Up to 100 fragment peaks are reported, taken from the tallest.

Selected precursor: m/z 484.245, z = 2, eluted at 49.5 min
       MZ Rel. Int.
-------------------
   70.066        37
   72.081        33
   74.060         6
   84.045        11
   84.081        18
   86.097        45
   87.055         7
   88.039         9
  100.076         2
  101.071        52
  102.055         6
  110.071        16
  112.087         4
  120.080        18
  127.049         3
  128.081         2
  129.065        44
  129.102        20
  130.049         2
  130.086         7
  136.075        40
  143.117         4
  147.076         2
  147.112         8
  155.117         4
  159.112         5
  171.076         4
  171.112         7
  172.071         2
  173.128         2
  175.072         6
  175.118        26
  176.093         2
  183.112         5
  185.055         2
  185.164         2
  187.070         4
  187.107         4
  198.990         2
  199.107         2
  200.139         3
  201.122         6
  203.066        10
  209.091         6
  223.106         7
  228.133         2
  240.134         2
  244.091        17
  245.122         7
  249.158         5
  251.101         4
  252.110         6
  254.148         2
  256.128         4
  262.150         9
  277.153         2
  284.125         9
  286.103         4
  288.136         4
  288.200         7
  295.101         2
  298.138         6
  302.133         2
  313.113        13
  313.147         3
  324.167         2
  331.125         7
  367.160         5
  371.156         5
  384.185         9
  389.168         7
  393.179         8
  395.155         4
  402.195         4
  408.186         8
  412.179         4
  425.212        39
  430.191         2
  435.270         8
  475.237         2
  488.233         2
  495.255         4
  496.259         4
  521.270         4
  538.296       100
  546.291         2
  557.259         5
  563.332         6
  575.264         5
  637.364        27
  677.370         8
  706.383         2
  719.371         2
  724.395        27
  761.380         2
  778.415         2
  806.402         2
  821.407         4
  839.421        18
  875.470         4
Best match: GADSVIYSR 99%
Theoretical neutral mass: 966.4771 Da
Intensity explained: 63%
Bonds covered: 7 of 8
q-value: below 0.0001
Source protein: Phospholipid-transporting ATPase DNF2 (DNF2, Q12675)
Protein positions: 917-925
Protein's organism: Saccharomyces cerevisiae
Observed mass: 966.475 Da
Stretches of unproven order: G1-A2
Labelled peaks: imm(V) 72.081, imm(L/I) 86.097, imm(D) 88.039, a2 101.071, imm(R-NH3) 112.087, b2 129.065, imm(Y) 136.075, SV-CO internal 159.112, DS-CO internal 175.072, y1 175.118, DS-H2O internal 185.055, AD internal 187.070, SV internal 187.107, DS internal 203.066, YS-CO internal 223.106, b3 244.091, y2-NH3 245.122, IY-CO internal 249.158, YS internal 251.101, y2 262.150, IY internal 277.153, DSV-H2O internal 284.125, DSV internal 302.133, b4-H2O 313.113, b4 331.125, a5 402.195, y3-NH3 408.186, b5-H2O 412.179, y3 425.212, b5 430.191, precursor-H2O^2 475.237, y4-NH3 521.270, y4 538.296, y5 637.364, y6-H2O 706.383, y6 724.395, y7-H2O 821.407, y7 839.421

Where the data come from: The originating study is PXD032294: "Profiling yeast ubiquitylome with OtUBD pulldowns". Species: Saccharomyces cerevisiae. The sample: material: whole cell lysate, affinity pulldown eluate; medium: YPD; time: mid-exponential phase. Cleavage enzyme: trypsin. MS/MS acquired on Q Exactive.